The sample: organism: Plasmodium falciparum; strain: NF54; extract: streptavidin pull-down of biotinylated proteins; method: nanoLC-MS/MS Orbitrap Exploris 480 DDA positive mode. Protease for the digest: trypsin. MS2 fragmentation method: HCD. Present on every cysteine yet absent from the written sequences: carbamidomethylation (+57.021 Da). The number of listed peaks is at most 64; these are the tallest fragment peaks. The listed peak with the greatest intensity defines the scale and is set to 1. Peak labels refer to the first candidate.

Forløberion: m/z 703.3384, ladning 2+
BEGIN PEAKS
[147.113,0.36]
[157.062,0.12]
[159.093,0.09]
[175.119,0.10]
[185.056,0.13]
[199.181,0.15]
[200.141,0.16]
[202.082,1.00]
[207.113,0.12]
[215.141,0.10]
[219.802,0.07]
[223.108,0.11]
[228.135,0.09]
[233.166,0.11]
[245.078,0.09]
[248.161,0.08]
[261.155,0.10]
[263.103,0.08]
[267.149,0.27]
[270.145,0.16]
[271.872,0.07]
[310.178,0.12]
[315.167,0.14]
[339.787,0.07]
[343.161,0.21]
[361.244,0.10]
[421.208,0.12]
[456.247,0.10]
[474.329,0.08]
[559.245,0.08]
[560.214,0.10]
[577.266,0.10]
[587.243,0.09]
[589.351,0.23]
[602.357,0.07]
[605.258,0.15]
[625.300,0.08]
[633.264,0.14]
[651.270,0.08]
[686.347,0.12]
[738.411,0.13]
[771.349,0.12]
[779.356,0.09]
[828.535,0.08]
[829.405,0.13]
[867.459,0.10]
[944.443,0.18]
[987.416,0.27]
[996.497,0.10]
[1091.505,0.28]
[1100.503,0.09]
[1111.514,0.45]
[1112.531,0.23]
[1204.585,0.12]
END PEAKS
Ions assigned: b2 202.08; y1 147.11; y8 1091.51; internal DNL 343.16; y7 944.44; b3 315.17; b2-17 185.06; y6 829.41; y9 1204.59; y2 310.18; y3-18 421.21; b5 577.27; b5-18 559.25
Matches:
1. SNIFDNLYEYK (confident, 99%)
Modified residues: none | Chemical formula: C65H92N14O21 | Calculated mass: 1404.6561 Da | Precursor mass error: +4.3 ppm | Share of listed intensity explained: 37% | Observed mass: 1404.662 Da | Residues the ladder does not order: S1-N2, N6-E9